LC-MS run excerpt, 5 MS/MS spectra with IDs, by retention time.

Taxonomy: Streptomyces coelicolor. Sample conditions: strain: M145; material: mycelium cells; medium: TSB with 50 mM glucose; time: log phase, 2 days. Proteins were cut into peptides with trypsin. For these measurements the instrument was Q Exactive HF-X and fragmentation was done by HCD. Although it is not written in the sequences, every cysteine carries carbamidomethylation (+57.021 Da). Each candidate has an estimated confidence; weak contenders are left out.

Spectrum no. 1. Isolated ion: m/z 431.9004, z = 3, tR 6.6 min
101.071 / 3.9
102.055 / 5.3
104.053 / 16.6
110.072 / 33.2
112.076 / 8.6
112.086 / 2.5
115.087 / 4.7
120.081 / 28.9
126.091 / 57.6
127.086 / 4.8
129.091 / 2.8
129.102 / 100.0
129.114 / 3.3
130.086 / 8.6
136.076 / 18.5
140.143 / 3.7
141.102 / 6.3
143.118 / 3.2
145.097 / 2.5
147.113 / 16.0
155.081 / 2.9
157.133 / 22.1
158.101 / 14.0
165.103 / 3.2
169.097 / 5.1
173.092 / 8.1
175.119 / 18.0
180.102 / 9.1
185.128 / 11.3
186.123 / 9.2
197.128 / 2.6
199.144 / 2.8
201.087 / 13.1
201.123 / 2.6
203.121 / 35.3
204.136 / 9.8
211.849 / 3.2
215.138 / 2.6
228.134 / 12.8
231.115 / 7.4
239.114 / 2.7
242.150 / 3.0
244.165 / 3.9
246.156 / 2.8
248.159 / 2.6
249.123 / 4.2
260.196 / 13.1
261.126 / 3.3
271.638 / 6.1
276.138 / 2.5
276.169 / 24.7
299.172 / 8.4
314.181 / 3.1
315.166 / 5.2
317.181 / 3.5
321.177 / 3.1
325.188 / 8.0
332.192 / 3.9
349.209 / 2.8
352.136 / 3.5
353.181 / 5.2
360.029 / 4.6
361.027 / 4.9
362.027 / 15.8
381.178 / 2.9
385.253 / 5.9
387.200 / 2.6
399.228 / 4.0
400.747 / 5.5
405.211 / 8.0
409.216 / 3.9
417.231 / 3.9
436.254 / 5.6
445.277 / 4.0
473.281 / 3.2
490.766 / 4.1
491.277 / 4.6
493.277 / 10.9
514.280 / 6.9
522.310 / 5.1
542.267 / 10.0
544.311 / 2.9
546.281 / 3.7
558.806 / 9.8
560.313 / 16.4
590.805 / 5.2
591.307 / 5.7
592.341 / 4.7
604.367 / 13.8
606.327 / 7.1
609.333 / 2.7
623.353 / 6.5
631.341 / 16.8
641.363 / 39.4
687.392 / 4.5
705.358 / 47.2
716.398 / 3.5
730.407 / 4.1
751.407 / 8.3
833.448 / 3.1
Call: IAEFKPGK[Acetyl]SM[Oxidation]K [near certain, 99%]
Modified residues: acetylation on K8 and oxidation on M10
Theoretical neutral mass: 1292.6799 Da
Matched intensity: 42%
Protein match: BldKB, putative ABC transport system lipoprotein (bldKB, Q93IU2)
Location: 261-271
Measured neutral mass: 1292.679 Da
Residues whose order the peaks leave open: P6-K8, S9-M10
Peak assignments: imm E (102.055), imm M (104.053), imm F (120.081), imm K(ac)-NH3 (126.091), y1-H2O+ (129.102), y1-NH3+ (130.086), imm K(ac) (143.118), y1+ (147.113), a2+ (157.133), b2+ (185.128), y2-H2O+ (276.138), y3-CH4SO+ (317.181), y6++ (353.181), y3+ (381.178), y7++ (417.231), y8++ (490.766), y5-CH4SO+ (544.311), y9-H2O++ (546.281), y10-CH4SO++ (558.806), y10++ (590.805), y10++ 13C (591.307), y6-CH4SO+ (641.363), y6+ (705.358), y7+ (833.448)

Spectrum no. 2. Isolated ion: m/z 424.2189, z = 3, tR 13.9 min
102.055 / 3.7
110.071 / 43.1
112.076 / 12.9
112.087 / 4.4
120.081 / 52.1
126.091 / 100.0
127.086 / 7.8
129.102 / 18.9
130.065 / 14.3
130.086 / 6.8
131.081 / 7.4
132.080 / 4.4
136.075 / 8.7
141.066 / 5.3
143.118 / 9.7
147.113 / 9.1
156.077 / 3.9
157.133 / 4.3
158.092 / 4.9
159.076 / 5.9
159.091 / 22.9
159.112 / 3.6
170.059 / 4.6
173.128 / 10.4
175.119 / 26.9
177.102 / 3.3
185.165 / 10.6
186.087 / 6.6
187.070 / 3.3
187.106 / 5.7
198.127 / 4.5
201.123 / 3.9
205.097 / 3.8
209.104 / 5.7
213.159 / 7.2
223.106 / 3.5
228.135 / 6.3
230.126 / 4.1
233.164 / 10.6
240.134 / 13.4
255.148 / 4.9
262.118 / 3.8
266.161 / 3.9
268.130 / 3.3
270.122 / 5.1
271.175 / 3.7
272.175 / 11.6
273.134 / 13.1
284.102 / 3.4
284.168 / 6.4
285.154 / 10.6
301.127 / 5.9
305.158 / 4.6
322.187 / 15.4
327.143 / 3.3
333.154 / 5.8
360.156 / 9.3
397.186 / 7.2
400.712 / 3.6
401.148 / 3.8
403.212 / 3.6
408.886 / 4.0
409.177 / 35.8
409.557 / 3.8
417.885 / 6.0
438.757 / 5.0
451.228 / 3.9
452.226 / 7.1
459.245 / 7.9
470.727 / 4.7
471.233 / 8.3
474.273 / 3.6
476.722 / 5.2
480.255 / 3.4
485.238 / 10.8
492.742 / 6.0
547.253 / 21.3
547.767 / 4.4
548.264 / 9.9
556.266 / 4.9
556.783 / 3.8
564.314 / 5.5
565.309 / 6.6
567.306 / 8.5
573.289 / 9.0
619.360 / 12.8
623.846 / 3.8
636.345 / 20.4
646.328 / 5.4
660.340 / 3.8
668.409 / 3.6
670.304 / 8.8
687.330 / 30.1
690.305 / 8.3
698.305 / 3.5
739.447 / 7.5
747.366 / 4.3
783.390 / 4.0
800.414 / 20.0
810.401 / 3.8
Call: K[Acetyl]NWINNHFR [near certain, 99%]
Modified residues: acetylation on K1
Theoretical neutral mass: 1269.6367 Da
Matched intensity: 43%
Protein match: UPF0182 protein SCO5204 (SCO5204, Q9FCI4)
Location: 435-443
Measured neutral mass: 1269.635 Da
Residues whose order the peaks leave open: K1-N2
Peak assignments: imm H (110.071), imm R-NH3 (112.087), imm F (120.081), imm K(ac)-NH3 (126.091), a1+ (143.118), y1-NH3+ (158.092), imm W (159.091), y1+ (175.119), y3++ (230.126), b2-NH3+ (268.130), b2+ (285.154), y2-NH3+ (305.158), y2+ (322.187), y6++ (400.712), y3+ (459.245), b3+ (471.233), y7-NH3++ (485.238), y4-NH3+ (556.266), y4+ (573.289), y5-NH3+ (670.304), y5+ (687.330), y6-NH3+ (783.390), y6+ (800.414)

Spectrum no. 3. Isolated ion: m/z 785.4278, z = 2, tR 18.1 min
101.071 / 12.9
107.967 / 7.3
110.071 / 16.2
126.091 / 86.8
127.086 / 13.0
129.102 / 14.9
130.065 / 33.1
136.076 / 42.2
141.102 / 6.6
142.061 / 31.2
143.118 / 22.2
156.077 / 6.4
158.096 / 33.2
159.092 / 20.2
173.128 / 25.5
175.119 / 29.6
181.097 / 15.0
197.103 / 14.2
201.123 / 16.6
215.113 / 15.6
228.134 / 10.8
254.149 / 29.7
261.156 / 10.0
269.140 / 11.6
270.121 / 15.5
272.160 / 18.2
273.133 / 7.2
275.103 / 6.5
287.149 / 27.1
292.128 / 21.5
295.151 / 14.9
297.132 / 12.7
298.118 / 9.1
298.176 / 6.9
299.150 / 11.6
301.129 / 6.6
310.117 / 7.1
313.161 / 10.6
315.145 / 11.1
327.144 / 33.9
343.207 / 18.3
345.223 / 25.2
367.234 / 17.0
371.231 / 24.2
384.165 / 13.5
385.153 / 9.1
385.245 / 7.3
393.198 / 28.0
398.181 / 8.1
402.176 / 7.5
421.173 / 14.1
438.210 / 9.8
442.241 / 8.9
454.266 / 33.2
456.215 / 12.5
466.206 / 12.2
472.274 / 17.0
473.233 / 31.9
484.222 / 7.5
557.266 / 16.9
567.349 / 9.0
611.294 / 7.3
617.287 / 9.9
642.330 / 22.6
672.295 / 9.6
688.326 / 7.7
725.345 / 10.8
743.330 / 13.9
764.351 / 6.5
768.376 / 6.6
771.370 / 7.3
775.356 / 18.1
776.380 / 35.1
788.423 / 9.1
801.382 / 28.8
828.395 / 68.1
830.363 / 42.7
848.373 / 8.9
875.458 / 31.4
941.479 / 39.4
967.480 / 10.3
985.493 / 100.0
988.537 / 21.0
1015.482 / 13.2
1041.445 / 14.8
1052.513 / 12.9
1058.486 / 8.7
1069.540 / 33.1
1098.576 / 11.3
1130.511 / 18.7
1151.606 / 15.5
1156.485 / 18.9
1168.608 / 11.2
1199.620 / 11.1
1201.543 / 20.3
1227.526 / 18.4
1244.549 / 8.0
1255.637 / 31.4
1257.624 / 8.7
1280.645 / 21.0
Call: TVK[Acetyl]TIPISAGSPDNK [near certain, 99%]
Modified residues: acetylation on K3
Theoretical neutral mass: 1568.8410 Da
Matched intensity: 25%
Protein match: Lipoprotein (SCO4934, Q9EWW2)
Location: 269-283
Measured neutral mass: 1568.841 Da
Residues whose order the peaks leave open: T1-V2, P6-I7, G10-S11, P12-D13, N14-K15
Peak assignments: imm K(ac)-NH3 (126.091), y1-H2O+ (129.102), imm K(ac) (143.118), a2+ (173.128), b2+ (201.123), y2+ (261.156), b3+ (371.231), b4-H2O+ (454.266), y4-NH3+ (456.215), b4+ (472.274), y4+ (473.233), b5-H2O+ (567.349), y6+ (617.287), y7+ (688.326), y8+ (775.356), y10-H2O+ (967.480), y10+ (985.493), y11+ (1098.576), y12+ (1199.620)

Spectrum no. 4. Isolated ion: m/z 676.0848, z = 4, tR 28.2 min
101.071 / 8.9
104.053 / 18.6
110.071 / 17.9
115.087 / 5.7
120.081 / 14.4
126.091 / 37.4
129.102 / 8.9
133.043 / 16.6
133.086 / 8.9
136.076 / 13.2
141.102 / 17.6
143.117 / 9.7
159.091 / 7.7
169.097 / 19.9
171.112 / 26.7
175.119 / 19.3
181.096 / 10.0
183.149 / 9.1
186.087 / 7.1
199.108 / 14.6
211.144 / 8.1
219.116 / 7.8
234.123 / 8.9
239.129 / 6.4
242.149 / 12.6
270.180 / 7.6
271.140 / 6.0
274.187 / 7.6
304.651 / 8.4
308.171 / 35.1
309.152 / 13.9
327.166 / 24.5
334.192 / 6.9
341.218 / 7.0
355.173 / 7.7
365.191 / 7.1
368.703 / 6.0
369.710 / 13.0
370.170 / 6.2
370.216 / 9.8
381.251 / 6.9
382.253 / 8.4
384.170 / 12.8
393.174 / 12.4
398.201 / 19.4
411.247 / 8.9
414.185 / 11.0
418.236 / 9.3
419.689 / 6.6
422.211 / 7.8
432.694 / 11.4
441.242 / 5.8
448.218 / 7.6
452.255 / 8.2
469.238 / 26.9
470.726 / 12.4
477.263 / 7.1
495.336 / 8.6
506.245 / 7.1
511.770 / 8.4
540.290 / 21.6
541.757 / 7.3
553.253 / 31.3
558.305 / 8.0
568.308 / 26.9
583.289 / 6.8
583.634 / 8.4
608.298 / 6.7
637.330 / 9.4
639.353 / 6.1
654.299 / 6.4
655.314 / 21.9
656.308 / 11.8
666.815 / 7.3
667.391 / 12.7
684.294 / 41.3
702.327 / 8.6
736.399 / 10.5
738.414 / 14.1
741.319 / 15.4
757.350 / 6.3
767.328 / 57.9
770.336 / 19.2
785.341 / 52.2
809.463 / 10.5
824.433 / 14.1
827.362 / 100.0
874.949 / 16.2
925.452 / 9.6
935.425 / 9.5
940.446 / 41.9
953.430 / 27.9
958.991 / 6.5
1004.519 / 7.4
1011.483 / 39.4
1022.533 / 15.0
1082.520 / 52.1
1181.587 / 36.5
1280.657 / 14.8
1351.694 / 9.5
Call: K[Acetyl]HGGMMTPAPTQAAVVAALGDDEHVR [near certain, 99%]
Modified residues: acetylation on K1
Theoretical neutral mass: 2700.3112 Da
Matched intensity: 71%
Protein match: Aminotransferase (SCO5136, Q9F334)
Location: 251-276
Measured neutral mass: 2700.310 Da
Residues whose order the peaks leave open: K1-H2, P8-A9, P10-A13
Peak assignments: imm Q (101.071), imm M (104.053), imm H (110.071), imm K(ac)-NH3 (126.091), internal PA-CO (141.102), a1+ (143.117), internal PA (169.097), internal AV (171.112), y1+ (175.119), internal TP-H2O (181.096), internal TP (199.108), internal AAV (242.149), internal AVV (270.180), internal QAA (271.140), y2+ (274.187), b2+ (308.171), internal PTQ (327.166), internal AAVV (341.218), b3+ (365.191), b7-H2O++ (384.170), b7++ (393.174), internal APTQ (398.201), y3+ (411.247), y7++ (414.185), b4+ (422.211), b8-H2O++ (432.694), internal PTQAA (469.238), y8++ (470.726), y9++ (506.245), y4+ (540.290), b5+ (553.253), internal PTQAAV (568.308), y17+++ (583.634), y5+ (655.314), b13-H2O++ (666.815), b6+ (684.294), b14-H2O++ (702.327), a7+ (757.350), b7-H2O+ (767.328), y6+ (770.336), b7+ (785.341), y7+ (827.362), y17++ (874.949), b9-H2O+ (935.425), y8+ (940.446), b9+ (953.430), y19++ (958.991), y9+ (1011.483), y10+ (1082.520), y11+ (1181.587), y12+ (1280.657), y13+ (1351.694)

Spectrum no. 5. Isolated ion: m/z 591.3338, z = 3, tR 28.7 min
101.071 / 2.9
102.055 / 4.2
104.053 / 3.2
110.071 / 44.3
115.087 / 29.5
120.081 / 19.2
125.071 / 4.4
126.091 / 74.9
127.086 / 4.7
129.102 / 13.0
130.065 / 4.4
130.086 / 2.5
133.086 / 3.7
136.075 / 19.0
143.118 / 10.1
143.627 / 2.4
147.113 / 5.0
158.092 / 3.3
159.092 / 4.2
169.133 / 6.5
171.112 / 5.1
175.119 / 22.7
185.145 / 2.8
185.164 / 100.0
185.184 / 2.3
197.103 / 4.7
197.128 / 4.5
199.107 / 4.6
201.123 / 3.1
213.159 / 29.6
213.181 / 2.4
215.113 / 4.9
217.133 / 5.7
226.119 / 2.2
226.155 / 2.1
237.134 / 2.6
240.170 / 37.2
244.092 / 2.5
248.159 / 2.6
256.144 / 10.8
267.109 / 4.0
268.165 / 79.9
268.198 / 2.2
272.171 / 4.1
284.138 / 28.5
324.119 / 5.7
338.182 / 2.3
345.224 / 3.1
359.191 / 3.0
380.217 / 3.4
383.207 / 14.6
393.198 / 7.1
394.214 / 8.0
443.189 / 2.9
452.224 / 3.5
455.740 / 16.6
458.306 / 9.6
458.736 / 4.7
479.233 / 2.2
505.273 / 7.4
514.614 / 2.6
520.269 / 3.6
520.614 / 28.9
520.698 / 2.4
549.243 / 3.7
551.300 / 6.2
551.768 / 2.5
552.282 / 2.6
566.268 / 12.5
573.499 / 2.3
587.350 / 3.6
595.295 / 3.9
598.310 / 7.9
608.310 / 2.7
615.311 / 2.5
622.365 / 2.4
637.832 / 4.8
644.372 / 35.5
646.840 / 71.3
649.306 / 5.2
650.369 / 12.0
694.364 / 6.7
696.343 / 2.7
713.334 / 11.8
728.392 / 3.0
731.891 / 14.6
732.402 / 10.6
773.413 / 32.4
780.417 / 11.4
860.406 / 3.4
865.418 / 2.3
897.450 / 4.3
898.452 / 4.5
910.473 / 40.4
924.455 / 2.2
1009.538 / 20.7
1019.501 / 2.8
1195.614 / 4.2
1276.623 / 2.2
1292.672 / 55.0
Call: IVPK[Acetyl]PWVHEGELAVR [near certain, 99%]
Modified residues: acetylation on K4
Theoretical neutral mass: 1770.9781 Da
Matched intensity: 75%
Protein match: Dihydrolipoamide acetyltransferase component of pyruvate dehydrogenase complex (bkdC2, Q9XA49)
Location: 437-451
Measured neutral mass: 1770.980 Da
Residues whose order the peaks leave open: I1-V2, A13-V14
Peak assignments: imm E (102.055), imm H (110.071), imm K(ac)-NH3 (126.091), imm K(ac) (143.118), y1-NH3+ (158.092), imm W (159.092), internal VP-CO (169.133), internal AV (171.112), y1+ (175.119), a2+ (185.164), internal VP (197.128), b2+ (213.159), internal VH (237.134), internal PK[Acetyl]-CO (240.170), internal PW-CO (256.144), internal HE (267.109), internal PK[Acetyl] (268.165), internal PW (284.138), y3+ (345.224), internal PWV (383.207), y8++ (455.740), y4+ (458.306), y9++ (505.273), internal PWVH (520.269), y13+++ (520.614), internal PK[Acetyl]PW (551.300), y5+ (587.350), y10++ (598.310), y11-H2O++ (637.832), y6+ (644.372), y11++ (646.840), internal PWVHE (649.306), internal PK[Acetyl]PWV (650.369), y12++ (731.891), y7+ (773.413), y13++ (780.417), y8+ (910.473), y9+ (1009.538), y10+ (1195.614), y11+ (1292.672)